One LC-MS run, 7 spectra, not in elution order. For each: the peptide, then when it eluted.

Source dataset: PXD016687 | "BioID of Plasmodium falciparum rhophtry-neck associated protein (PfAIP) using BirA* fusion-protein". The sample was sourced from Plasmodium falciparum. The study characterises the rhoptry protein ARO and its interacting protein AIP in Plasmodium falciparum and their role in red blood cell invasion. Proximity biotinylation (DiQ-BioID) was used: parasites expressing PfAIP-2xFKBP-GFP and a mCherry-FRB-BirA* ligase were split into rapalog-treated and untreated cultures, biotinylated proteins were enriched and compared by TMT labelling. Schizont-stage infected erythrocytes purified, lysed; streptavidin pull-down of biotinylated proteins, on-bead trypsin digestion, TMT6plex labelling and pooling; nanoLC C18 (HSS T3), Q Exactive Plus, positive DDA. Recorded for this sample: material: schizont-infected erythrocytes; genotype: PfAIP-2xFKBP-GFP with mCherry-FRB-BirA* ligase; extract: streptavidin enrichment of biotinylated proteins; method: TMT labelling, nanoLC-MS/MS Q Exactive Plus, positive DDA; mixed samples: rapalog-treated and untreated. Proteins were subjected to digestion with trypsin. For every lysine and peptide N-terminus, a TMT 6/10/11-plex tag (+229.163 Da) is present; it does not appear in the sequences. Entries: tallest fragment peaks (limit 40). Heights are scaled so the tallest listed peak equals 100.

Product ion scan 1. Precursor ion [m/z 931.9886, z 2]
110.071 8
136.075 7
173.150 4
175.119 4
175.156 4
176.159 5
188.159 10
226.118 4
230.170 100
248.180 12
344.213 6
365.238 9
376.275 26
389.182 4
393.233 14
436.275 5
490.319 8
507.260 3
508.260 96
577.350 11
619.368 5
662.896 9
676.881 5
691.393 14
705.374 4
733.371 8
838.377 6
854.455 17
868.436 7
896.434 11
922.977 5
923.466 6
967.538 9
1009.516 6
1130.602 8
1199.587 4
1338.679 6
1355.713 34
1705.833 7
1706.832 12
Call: YDPQYLYNSNK, confident
Fragment matches:
110.071 8 ?
136.075 7 imm. Y
173.150 4 ?
175.119 4 ?
175.156 4 ?
176.159 5 ?
188.159 10 ?
226.118 4 int PQ
230.170 100 cleaved tag
248.180 12 ?
344.213 6 ?
365.238 9 a1+
376.275 26 y1+
389.182 4 int PQY
393.233 14 b1+
436.275 5 ?
490.319 8 y2+
507.260 3 ?
508.260 96 b2+
577.350 11 y3+
619.368 5 ?
662.896 9 ?
676.881 5 ?
691.393 14 y4+
705.374 4 a4+
733.371 8 b4+
838.377 6 ?
854.455 17 y5+
868.436 7 a5+
896.434 11 b5+
922.977 5 parent-H2O++
923.466 6 parent-NH3++
967.538 9 y6+
1009.516 6 b6+
1130.602 8 y7+
1199.587 4 ?
1338.679 6 y9-NH3+
1355.713 34 y9+
1705.833 7 ?
1706.832 12 ?
RT (min): 66.6

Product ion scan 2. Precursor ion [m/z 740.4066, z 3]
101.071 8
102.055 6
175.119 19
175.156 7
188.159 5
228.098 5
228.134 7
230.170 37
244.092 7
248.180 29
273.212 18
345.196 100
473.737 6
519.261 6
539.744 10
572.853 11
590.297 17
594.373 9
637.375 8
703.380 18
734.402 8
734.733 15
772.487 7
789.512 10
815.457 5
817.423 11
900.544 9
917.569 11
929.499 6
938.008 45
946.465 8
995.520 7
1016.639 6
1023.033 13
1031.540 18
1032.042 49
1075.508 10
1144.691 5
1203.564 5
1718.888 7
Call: N(deam)SSALNEEQVQSGIKR, confident
Fragment matches:
101.071 8 imm. Q
102.055 6 imm. E
175.119 19 y1+
175.156 7 ?
188.159 5 ?
228.098 5 ?
228.134 7 int LN
230.170 37 cleaved tag
244.092 7 int NE
248.180 29 ?
273.212 18 ?
345.196 100 b1+
473.737 6 ?
519.261 6 b3+
539.744 10 ?
572.853 11 y8++
590.297 17 b4+
594.373 9 ?
637.375 8 y9++
703.380 18 b5+
734.402 8 parent-H2O+++
734.733 15 parent-NH3+++
772.487 7 y5-NH3+
789.512 10 y5+
815.457 5 y12++
817.423 11 b6+
900.544 9 y6-NH3+
917.569 11 y6+
929.499 6 y15-NH3++
938.008 45 y15++
946.465 8 b7+
995.520 7 ?
1016.639 6 y7+
1023.033 13 ?
1031.540 18 ?
1032.042 49 ?
1075.508 10 b8+
1144.691 5 y8+
1203.564 5 b9+
1718.888 7 ?
RT (min): 48.3

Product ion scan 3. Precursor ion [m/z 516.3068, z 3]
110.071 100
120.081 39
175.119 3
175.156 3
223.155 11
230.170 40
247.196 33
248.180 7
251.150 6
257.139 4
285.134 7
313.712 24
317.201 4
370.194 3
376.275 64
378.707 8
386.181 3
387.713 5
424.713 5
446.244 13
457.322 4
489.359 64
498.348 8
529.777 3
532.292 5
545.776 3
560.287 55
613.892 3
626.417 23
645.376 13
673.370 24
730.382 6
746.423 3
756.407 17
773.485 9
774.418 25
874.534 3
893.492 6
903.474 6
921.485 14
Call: SENITFHIK, confident
Fragment matches:
110.071 100 imm. H
120.081 39 imm. F
175.119 3 ?
175.156 3 ?
223.155 11 int HI-CO
230.170 40 cleaved tag
247.196 33 ?
248.180 7 ?
251.150 6 int HI
257.139 4 int FH-CO
285.134 7 int FH
313.712 24 y3++
317.201 4 b1+
370.194 3 ?
376.275 64 y1+
378.707 8 ?
386.181 3 int TFH
387.713 5 ?
424.713 5 ?
446.244 13 b2+
457.322 4 ?
489.359 64 y2+
498.348 8 ?
529.777 3 b7++
532.292 5 a3+
545.776 3 ?
560.287 55 b3+
613.892 3 ?
626.417 23 y3+
645.376 13 a4+
673.370 24 b4+
730.382 6 ?
746.423 3 a5+
756.407 17 b5-H2O+
773.485 9 y4+
774.418 25 b5+
874.534 3 y5+
893.492 6 a6+
903.474 6 b6-H2O+
921.485 14 b6+
RT (min): 66.1

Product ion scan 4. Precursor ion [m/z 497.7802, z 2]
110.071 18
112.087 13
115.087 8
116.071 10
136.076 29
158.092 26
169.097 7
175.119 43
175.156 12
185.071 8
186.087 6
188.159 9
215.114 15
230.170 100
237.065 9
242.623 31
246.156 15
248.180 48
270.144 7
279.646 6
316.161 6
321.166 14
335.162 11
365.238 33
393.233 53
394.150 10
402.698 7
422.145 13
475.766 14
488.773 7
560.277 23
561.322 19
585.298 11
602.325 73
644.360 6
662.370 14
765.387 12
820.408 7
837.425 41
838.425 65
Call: YPATTGR, probable
Fragment matches:
110.071 18 ?
112.087 13 imm. R-NH3
115.087 8 ?
116.071 10 ?
136.076 29 imm. Y
158.092 26 y1-NH3+
169.097 7 ?
175.119 43 y1+
175.156 12 ?
185.071 8 ?
186.087 6 ?
188.159 9 ?
215.114 15 y2-NH3+
230.170 100 cleaved tag
237.065 9 ?
242.623 31 ?
246.156 15 ?
248.180 48 ?
270.144 7 int PAT
279.646 6 ?
316.161 6 y3-NH3+
321.166 14 ?
335.162 11 ?
365.238 33 a1+
393.233 53 b1+
394.150 10 ?
402.698 7 ?
422.145 13 ?
475.766 14 ?
488.773 7 parent-H2O++
560.277 23 ?
561.322 19 b3+
585.298 11 y6-NH3+
602.325 73 y6+
644.360 6 b4-H2O+
662.370 14 b4+
765.387 12 ?
820.408 7 ?
837.425 41 ?
838.425 65 ?
RT (min): 21.4

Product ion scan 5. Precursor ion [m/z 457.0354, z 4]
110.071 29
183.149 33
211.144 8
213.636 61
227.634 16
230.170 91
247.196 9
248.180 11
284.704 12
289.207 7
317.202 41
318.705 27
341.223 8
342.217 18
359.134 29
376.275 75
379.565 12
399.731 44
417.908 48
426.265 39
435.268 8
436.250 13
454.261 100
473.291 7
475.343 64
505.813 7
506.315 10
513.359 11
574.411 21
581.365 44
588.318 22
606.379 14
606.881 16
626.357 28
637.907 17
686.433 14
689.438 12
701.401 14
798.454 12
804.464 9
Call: SHPLKDDVVK, confident
Fragment matches:
110.071 29 imm. H
183.149 33 int PL-CO
211.144 8 int PL
213.636 61 ?
227.634 16 b2++
230.170 91 cleaved tag
247.196 9 ?
248.180 11 ?
284.704 12 ?
289.207 7 a1+
317.202 41 b1+
318.705 27 ?
341.223 8 b5+++
342.217 18 ?
359.134 29 ?
376.275 75 y1+
379.565 12 b6+++
399.731 44 ?
417.908 48 b7+++
426.265 39 a2+
435.268 8 ?
436.250 13 b2-H2O+
454.261 100 b2+
473.291 7 int KD
475.343 64 y2+
505.813 7 ?
506.315 10 ?
513.359 11 ?
574.411 21 y3+
581.365 44 y6++
588.318 22 int KDD
606.379 14 ?
606.881 16 ?
626.357 28 b7++
637.907 17 y7++
686.433 14 y8++
689.438 12 y4+
701.401 14 int LKDD
798.454 12 int PLKDD
804.464 9 y5+
RT (min): 40.2

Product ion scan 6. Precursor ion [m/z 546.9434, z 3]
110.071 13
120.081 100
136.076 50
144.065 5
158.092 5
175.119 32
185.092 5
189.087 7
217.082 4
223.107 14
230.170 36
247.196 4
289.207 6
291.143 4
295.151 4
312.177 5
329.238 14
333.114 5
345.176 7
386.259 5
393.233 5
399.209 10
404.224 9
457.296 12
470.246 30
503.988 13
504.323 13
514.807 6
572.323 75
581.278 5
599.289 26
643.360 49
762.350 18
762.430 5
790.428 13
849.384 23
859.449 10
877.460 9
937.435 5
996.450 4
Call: VQDAFSYEASHR, confident
Fragment matches:
110.071 13 imm. H
120.081 100 imm. F
136.076 50 imm. Y
144.065 5 ?
158.092 5 y1-NH3+
175.119 32 y1+
185.092 5 ?
189.087 7 ?
217.082 4 ?
223.107 14 ?
230.170 36 cleaved tag
247.196 4 ?
289.207 6 ?
291.143 4 y5-H2O++
295.151 4 y2-NH3+
312.177 5 y2+
329.238 14 b1+
333.114 5 ?
345.176 7 ?
386.259 5 ?
393.233 5 ?
399.209 10 y3+
404.224 9 ?
457.296 12 b2+
470.246 30 y4+
503.988 13 ?
504.323 13 ?
514.807 6 ?
572.323 75 b3+
581.278 5 y5-H2O+
599.289 26 y5+
643.360 49 b4+
762.350 18 y6+
762.430 5 a5+
790.428 13 b5+
849.384 23 y7+
859.449 10 b6-H2O+
877.460 9 b6+
937.435 5 ?
996.450 4 y8+
RT (min): 50.9

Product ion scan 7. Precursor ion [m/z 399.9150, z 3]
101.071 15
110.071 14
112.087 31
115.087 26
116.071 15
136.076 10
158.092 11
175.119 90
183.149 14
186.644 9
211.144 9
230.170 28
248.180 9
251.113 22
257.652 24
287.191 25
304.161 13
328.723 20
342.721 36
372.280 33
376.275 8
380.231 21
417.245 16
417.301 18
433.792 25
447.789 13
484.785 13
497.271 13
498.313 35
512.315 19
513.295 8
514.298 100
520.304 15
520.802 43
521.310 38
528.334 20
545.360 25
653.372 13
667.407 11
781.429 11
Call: GIQRPLER, confident
Fragment matches:
101.071 15 imm. Q
110.071 14 ?
112.087 31 imm. R-NH3
115.087 26 ?
116.071 15 ?
136.076 10 ?
158.092 11 y1-NH3+
175.119 90 y1+
183.149 14 int PL-CO
186.644 9 ?
211.144 9 int PL
230.170 28 cleaved tag
248.180 9 ?
251.113 22 ?
257.652 24 y4++
287.191 25 b1+
304.161 13 y2+
328.723 20 ?
342.721 36 b4++
372.280 33 a2+
376.275 8 ?
380.231 21 ?
417.245 16 y3+
417.301 18 ?
433.792 25 ?
447.789 13 b6++
484.785 13 ?
497.271 13 y4-NH3+
498.313 35 ?
512.315 19 b7++
513.295 8 ?
514.298 100 y4+
520.304 15 ?
520.802 43 ?
521.310 38 ?
528.334 20 b3+
545.360 25 ?
653.372 13 y5-NH3+
667.407 11 b4-NH3+
781.429 11 y6-NH3+
RT (min): 25.2